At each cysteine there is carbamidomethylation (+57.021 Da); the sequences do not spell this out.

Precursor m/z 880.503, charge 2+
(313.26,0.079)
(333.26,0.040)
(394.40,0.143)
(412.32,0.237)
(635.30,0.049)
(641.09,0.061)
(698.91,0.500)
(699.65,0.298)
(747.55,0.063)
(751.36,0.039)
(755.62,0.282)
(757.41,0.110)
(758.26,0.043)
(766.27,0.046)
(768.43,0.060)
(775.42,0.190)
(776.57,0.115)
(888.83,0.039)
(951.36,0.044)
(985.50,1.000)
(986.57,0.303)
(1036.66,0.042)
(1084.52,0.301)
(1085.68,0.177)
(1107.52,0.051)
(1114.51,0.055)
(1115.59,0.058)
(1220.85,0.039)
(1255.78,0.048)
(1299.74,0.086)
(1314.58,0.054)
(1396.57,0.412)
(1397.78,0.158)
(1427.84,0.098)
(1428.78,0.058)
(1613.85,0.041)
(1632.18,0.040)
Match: SYLPSKVPEIVTLWK
Chance of being right: 99%
Modified residues: none | Formula: C85H134N18O22 | Calculated mass: 1758.9920 Da | Explained intensity: 70% | Cleavages seen: 9 of 14 | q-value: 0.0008 | Order not fixed by the main ion series: S1-Y2, S5-K6, P8-I10, V11-T12
Annotated peaks: 985.50 [y8] | 698.91 [y12++] | 1396.57 [y12] | 986.57 [y8 isotope] | 1084.52 [y9] | 755.62 [y13++] | 775.42 [b7] | 1085.68 [y9 isotope] | 776.57 [b7 isotope] | 757.41 [b7-H2O] | 1427.84 [b13] | 1299.74 [y11] | 1428.78 [b13 isotope] | 1114.51 [b10] | 1314.58 [b12] | 1613.85 [b14] | 333.26 [y2]

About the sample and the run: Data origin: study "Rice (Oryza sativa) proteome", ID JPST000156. The sample was obtained from Oryza sativa. Shotgun proteogenomics of undifferentiated cultured rice cells to build a proteome database that maps peptides to the rice genome and finds novel gene features. Tryptic digests were analysed unfractionated or after strong cation exchange or isoelectric focusing fractionation. Conditions of this sample: material: undifferentiated cultured cells; extract: tryptic digest. Proteolysis was carried out with trypsin. Instrument: LTQ Orbitrap. Expect fragment mass errors of up to 0.5 m/z.